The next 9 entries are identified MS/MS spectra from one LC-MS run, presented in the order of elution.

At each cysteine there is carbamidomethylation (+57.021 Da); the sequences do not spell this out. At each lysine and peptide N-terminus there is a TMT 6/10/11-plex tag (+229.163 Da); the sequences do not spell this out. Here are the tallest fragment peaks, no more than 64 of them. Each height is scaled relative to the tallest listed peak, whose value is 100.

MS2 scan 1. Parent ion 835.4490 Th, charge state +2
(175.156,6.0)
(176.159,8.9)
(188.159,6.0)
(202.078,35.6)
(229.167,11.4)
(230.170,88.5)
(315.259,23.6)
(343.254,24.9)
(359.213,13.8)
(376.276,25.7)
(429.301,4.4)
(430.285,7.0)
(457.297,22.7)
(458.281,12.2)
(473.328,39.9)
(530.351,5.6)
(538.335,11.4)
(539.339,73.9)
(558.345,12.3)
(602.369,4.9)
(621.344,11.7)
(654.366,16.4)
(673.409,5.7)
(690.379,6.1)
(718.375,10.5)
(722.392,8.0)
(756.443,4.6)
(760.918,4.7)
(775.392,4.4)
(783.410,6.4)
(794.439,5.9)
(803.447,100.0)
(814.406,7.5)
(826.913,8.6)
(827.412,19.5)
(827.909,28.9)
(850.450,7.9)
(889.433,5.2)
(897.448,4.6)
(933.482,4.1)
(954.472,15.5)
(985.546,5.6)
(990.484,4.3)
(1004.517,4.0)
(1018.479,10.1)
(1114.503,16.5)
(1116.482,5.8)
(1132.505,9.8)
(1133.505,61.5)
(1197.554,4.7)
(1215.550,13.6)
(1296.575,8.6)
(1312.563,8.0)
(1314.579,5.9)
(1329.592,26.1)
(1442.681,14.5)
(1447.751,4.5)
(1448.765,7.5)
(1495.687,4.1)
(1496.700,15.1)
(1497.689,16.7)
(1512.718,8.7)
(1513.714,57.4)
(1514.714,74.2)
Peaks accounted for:
376.276 y1 +K
473.328 y2 +P
602.369 y3 +E
673.409 y4 +A
359.213 b1 +E
458.281 b2 +V
621.344 b3 +Y
722.392 b4 +T
850.450 b5 +Q
756.443 y5-CH4SO
985.546 y7-CH4SO
933.482 b6-CH4SO
430.285 a2
803.447 parent-CH4SO 2+
230.170 intact tag
Candidate: EVYTQM(ox)AEPK
ID confidence: fairly high
PTMs: oxidation on M6
Formula: C68[13C]8H122N14[15N]2O23S
Monoisotopic mass: 1668.8799 Da
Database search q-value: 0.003
Order not shown by the fragments: none

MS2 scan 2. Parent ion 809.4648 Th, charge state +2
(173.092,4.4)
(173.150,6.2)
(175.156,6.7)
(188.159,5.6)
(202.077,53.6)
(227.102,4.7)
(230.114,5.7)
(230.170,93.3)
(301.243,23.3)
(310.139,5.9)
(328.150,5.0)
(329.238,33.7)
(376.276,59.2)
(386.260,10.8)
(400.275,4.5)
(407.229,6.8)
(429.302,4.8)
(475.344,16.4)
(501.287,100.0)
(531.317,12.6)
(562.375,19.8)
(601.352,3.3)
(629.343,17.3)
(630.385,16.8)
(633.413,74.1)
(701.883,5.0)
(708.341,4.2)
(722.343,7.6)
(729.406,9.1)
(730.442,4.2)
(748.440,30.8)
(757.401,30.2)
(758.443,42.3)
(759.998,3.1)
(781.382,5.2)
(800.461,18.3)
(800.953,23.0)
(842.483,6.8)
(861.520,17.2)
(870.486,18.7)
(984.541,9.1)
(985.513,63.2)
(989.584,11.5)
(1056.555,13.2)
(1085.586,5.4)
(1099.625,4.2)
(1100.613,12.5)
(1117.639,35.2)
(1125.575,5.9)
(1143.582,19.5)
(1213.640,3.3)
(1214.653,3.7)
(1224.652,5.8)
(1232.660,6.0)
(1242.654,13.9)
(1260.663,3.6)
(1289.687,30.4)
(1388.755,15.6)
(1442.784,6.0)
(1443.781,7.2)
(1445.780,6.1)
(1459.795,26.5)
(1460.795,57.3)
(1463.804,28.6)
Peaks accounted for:
376.276 y1 +K
475.344 y2 +V
562.375 y3 +S
633.413 y4 +A
748.440 y5 +D
861.520 y6 +I
989.584 y7 +Q
1117.639 y8 +Q
1232.660 y9 +D
1289.687 y10 +G
329.238 b1 +V
386.260 b2 +G
501.287 b3 +D
629.343 b4 +Q
757.401 b5 +Q
870.486 b6 +I
985.513 b7 +D
1056.555 b8 +A
1143.582 b9 +S
1242.654 b10 +V
1099.625 y8-H2O
1100.613 y8-NH3
1214.653 y9-H2O
1125.575 b9-H2O
301.243 a1
601.352 a4
729.406 a5
800.461 parent-H2O 2+
800.953 parent-NH3 2+
230.170 intact tag
Candidate: VGDQQIDASVK
ID confidence: high
PTMs: only the fixed ones
Formula: C64[13C]8H122N16[15N]2O23
Monoisotopic mass: 1616.9139 Da
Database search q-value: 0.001
Order not shown by the fragments: none

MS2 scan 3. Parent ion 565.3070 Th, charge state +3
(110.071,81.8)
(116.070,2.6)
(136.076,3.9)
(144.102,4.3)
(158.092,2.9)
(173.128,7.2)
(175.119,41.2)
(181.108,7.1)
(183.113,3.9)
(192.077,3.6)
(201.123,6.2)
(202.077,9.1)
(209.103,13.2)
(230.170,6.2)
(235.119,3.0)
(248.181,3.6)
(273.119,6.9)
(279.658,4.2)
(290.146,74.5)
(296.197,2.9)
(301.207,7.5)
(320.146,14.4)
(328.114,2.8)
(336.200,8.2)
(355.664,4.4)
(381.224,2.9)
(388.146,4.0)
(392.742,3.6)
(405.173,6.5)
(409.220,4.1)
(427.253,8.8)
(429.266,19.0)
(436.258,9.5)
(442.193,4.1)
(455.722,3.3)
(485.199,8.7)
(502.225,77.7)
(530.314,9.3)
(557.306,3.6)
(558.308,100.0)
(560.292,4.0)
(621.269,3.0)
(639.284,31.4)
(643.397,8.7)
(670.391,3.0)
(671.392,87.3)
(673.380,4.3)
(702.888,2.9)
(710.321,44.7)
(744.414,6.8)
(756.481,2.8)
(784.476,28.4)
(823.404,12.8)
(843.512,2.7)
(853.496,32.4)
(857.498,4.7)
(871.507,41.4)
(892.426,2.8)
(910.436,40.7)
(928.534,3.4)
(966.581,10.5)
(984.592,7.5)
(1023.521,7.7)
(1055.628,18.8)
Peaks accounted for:
175.119 y1 +R
290.146 y2 +D
405.173 y3 +D
502.225 y4 +P
639.284 y5 +H
320.146 y5 2+
710.321 y6 +A
355.664 y6 2+
823.404 y7 +I
910.436 y8 +S
455.722 y8 2+
1023.521 y9 +I
301.207 b1 +A
429.266 b2 +Q
558.308 b3 +E
671.392 b4 +L
784.476 b5 +I
871.507 b6 +S
984.592 b7 +I
1055.628 b8 +A
702.888 b11 2+ +HPD
158.092 y1-NH3
273.119 y2-NH3
388.146 y3-NH3
485.199 y4-NH3
621.269 y5-H2O
892.426 y8-H2O
560.292 y10-NH3 2+
853.496 b6-H2O
966.581 b7-H2O
530.314 a3
643.397 a4
756.481 a5
843.512 a6
173.128 int. IS-CO
181.108 int. AH-CO
183.113 int. IS-H2O
201.123 int. IS
209.103 int. AH
235.119 int. HP
328.114 int. PDD
409.220 int. SIAH
110.071 imm(H)
230.170 intact tag
Candidate: AQELISIAHPDDR
ID confidence: high
PTMs: only the fixed ones
Formula: C70[13C]4H121N20[15N]O24
Monoisotopic mass: 1692.8998 Da
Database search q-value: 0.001
Order not shown by the fragments: none

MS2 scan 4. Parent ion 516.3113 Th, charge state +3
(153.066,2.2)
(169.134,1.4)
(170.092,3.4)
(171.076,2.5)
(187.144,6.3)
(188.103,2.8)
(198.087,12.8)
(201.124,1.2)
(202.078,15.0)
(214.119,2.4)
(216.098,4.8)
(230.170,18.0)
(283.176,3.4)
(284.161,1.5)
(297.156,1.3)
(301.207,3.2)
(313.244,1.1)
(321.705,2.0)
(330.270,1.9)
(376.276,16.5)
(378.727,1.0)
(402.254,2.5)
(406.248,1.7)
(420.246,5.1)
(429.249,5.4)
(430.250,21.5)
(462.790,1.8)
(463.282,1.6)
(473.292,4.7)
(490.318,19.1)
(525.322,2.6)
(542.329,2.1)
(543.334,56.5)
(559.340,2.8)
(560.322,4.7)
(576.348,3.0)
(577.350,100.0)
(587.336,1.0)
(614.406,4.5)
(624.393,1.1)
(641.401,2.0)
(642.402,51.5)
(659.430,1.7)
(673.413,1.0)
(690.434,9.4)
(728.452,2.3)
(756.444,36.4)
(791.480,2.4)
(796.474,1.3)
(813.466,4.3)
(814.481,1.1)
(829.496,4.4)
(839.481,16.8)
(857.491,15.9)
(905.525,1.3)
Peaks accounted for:
376.276 y1 +K
490.318 y2 +N
577.350 y3 +S
690.434 y4 +I
791.480 y5 +T
905.525 y6 +N
559.340 y8 2+ +LV
301.207 b1 +A
430.250 b2 +E
543.334 b3 +L
642.402 b4 +V
756.444 b5 +N
857.491 b6 +T
473.292 y2-NH3
560.322 y3-NH3
673.413 y4-NH3
525.322 b3-H2O
624.393 b4-H2O
839.481 b6-H2O
402.254 a2
614.406 a4
728.452 a5
829.496 a6
188.103 int. NT-CO
198.087 int. NT-H2O
201.124 int. IS
214.119 int. VN
216.098 int. NT
230.170 intact tag
Candidate: AELVNTISNK
ID confidence: high
PTMs: only the fixed ones
Formula: C62[13C]8H121N15[15N]2O21
Monoisotopic mass: 1545.9132 Da
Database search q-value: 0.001
Order not shown by the fragments: none

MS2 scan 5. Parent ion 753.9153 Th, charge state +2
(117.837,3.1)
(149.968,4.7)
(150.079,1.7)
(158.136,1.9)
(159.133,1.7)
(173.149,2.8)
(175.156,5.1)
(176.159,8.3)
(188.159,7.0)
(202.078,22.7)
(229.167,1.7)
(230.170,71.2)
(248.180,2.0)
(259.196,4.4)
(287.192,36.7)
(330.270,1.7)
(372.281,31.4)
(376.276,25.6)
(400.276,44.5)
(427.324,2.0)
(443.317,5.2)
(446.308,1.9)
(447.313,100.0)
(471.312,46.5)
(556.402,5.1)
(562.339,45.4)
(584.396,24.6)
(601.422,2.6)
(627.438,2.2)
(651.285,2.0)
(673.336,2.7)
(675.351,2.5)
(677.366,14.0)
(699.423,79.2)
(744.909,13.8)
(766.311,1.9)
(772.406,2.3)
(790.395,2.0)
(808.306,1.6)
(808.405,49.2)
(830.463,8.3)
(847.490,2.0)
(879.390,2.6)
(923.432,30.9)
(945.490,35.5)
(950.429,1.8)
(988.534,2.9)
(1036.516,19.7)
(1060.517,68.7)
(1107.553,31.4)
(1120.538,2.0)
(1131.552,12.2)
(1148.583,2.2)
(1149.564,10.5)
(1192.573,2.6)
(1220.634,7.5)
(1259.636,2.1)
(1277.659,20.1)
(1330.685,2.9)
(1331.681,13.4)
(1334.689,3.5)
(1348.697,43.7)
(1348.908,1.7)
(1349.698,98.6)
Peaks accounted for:
376.276 y1 +K
447.313 y2 +A
562.339 y3 +D
677.366 y4 +D
808.405 y5 +M
923.432 y6 +D
1036.516 y7 +L
1107.553 y8 +A
1220.634 y9 +I
287.192 b1 +G
400.276 b2 +I
471.312 b3 +A
584.396 b4 +L
699.423 b5 +D
830.463 b6 +M
945.490 b7 +D
1060.517 b8 +D
1131.552 b9 +A
790.395 y5-H2O
259.196 a1
372.281 a2
443.317 a3
556.402 a4
744.909 parent-H2O 2+
230.170 intact tag
Candidate: GIALDMDDAK
ID confidence: high
PTMs: only the fixed ones
Formula: C59[13C]8H113N13[15N]2O21S
Monoisotopic mass: 1505.8165 Da
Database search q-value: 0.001
Order not shown by the fragments: none

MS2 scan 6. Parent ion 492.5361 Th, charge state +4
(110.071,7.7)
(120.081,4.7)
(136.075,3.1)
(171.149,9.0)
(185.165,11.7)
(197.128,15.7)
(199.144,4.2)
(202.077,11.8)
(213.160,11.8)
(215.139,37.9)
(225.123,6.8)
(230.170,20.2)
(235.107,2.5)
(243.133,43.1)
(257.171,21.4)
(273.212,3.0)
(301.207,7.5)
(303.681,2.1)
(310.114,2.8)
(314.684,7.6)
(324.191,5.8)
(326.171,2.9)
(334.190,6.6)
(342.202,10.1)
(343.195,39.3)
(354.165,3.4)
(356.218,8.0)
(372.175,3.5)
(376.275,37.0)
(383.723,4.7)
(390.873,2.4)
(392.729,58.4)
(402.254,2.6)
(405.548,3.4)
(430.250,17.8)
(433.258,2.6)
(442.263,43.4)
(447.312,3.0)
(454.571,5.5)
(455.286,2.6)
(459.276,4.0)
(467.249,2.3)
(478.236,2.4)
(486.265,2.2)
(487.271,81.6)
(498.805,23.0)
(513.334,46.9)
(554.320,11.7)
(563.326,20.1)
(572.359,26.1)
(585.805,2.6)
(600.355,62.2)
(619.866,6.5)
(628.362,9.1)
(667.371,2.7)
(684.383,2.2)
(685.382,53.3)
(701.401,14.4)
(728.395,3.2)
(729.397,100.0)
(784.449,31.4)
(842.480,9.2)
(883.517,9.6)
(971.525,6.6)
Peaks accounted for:
376.275 y1 +K
513.334 y2 +H
257.171 y2 2+
628.362 y3 +D
314.684 y3 2+
685.382 y4 +G
343.195 y4 2+
784.449 y5 +V
392.729 y5 2+
883.517 y6 +V
442.263 y6 2+
498.805 y7 2+ +I
563.326 y8 2+ +E
619.866 y9 2+ +I
684.383 y10 2+ +E
301.207 b1 +A
430.250 b2 +E
487.271 b3 +G
600.355 b4 +L
729.397 b5 +E
842.480 b6 +I
971.525 b7 +E
667.371 y4-H2O
334.190 y4-H2O 2+
383.723 y5-H2O 2+
433.258 y6-H2O 2+
554.320 y8-H2O 2+
273.212 a1
402.254 a2
459.276 a3
572.359 a4
701.401 a5
171.149 int. VV-CO
185.165 int. IV-CO
199.144 int. VV
213.160 int. IV
215.139 int. LE-CO
225.123 int. LE-H2O
243.133 int. LE
310.114 int. GDH
324.191 int. EIV-H2O
342.202 int. EIV
354.165 int. EIE-H2O
356.218 int. LEI
372.175 int. EIE
455.286 int. IEIV
110.071 imm(H)
230.170 intact tag
Candidate: AEGLEIEIVVGDHK
ID confidence: high
PTMs: only the fixed ones
Formula: C82[13C]8H149N19[15N]2O27
Monoisotopic mass: 1966.1141 Da
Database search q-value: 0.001
Order not shown by the fragments: none

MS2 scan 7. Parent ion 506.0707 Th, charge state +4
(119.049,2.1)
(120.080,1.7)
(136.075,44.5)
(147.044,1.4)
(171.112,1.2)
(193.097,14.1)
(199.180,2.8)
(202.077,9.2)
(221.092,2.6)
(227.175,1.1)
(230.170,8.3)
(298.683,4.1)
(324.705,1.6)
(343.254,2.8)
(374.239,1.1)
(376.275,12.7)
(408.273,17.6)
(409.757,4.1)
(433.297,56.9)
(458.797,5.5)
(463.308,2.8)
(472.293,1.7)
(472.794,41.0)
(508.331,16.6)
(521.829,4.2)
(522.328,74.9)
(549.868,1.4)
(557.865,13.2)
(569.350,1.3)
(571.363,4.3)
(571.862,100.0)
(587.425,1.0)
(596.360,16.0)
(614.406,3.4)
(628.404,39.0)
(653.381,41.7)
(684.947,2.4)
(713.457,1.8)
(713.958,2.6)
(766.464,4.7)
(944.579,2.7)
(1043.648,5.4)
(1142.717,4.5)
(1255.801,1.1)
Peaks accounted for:
376.275 y1 +K
433.297 y2 +G
596.360 y3 +Y
298.683 y3 2+
653.381 y4 +G
766.464 y5 +I
587.425 b1 +K
408.273 b3 2+ +ID
944.579 b4 +E
472.794 b4 2+
1043.648 b5 +V
522.328 b5 2+
1142.717 b6 +V
571.862 b6 2+
1255.801 b7 +L
628.404 b7 2+
684.947 b8 2+ +I
713.457 b9 2+ +G
171.112 int. IG
193.097 int. GY-CO
199.180 int. LI-CO
221.092 int. GY
227.175 int. LI
136.075 imm(Y)
230.170 intact tag
713.958 b9 2+ isotope
Candidate: KIDEVVLIGYGK
ID confidence: high
PTMs: only the fixed ones
Formula: C86[13C]12H164N17[15N]3O24
Monoisotopic mass: 2020.2541 Da
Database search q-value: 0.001
Order not shown by the fragments: I2-D3

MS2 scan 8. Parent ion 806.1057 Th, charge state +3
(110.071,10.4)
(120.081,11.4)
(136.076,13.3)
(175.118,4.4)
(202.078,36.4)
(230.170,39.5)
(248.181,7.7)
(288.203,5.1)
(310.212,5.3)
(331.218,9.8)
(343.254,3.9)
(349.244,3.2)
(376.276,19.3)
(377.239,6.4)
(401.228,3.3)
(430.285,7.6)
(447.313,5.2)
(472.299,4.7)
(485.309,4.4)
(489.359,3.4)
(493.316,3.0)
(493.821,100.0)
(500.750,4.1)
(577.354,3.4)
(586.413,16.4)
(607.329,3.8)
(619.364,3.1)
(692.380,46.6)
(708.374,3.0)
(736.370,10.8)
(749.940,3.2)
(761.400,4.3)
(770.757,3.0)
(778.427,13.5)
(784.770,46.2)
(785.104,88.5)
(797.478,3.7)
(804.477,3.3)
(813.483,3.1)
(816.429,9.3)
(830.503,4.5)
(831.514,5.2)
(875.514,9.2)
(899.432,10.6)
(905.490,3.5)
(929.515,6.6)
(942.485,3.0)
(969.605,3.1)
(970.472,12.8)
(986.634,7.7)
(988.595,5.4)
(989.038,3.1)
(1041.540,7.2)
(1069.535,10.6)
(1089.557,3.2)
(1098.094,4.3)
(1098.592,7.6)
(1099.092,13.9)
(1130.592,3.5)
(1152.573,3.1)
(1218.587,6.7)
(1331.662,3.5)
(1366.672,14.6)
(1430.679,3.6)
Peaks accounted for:
376.276 y1 +K
489.359 y2 +L
586.413 y3 +P
986.634 y6 +PFR
493.821 y6 2+
905.490 y13 2+
377.239 b1 +F
607.329 b3 +TE
736.370 b4 +E
899.432 b5 +Y
970.472 b6 +A
1069.535 b7 +V
1430.679 b10 +M(ox)VD
969.605 y6-NH3
485.309 y6-NH3 2+
1152.573 b8-CH4SO
1366.672 b10-CH4SO
349.244 a1
708.374 a4
1041.540 a7
784.770 parent-CH4SO 3+
401.228 int. PFR
120.081 imm(F)
136.076 imm(Y)
230.170 intact tag
785.104 parent-CH4SO 3+ isotope
Candidate: FTEEYAVM(ox)VDPFRPLK
ID confidence: high
PTMs: oxidation on M8
Formula: C107[13C]8H176N22[15N]2O30S
Monoisotopic mass: 2415.2914 Da
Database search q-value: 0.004
Order not shown by the fragments: T2-E3, M8-D10, P11-R13

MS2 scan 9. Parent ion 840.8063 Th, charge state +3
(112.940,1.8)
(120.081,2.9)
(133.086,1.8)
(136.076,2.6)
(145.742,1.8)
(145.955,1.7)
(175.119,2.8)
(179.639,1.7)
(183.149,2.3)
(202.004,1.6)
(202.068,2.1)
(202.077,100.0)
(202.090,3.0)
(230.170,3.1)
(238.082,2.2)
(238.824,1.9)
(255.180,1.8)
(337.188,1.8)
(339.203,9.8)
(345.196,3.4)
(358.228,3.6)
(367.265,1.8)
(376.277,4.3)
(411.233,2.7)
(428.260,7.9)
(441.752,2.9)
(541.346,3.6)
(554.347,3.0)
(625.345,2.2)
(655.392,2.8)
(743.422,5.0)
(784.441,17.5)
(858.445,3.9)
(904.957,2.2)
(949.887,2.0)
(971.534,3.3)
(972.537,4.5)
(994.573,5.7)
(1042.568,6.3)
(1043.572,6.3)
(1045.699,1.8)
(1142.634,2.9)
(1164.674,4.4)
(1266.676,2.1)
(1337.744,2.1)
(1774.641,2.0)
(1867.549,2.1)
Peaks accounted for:
175.119 y1 +R
428.260 y4 +PVG
541.346 y5 +I
743.422 y7 +AM
858.445 y8 +D
971.534 y9 +I
1042.568 y10 +A
358.228 b1 +Q
554.347 b3 +PV
655.392 b4 +T
784.441 b5 +E
994.573 b7 +PL
1266.676 b10 +QSG
411.233 y4-NH3
339.203 int. PLQ
230.170 intact tag
1043.572 y10 isotope
Candidate: QPVTEPLQSGIVAIDAMIPVGR
ID confidence: high
PTMs: only the fixed ones
Formula: C109[13C]4H191N28[15N]O33S
Monoisotopic mass: 2519.3984 Da
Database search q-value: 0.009
Order not shown by the fragments: P2-V3, P6-L7, Q8-G10, I11-V12, A16-M17, P19-G21

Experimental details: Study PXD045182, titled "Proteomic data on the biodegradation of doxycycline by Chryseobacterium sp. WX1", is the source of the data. The biological source of the sample is Chryseobacterium sp. P567. Recorded for this sample: strain: WX1; material: cells; time: 24 h; medium: doxycycline degradation medium. The protein sample was treated with trypsin for digestion. Run on Orbitrap Exploris 480, fragmented with HCD.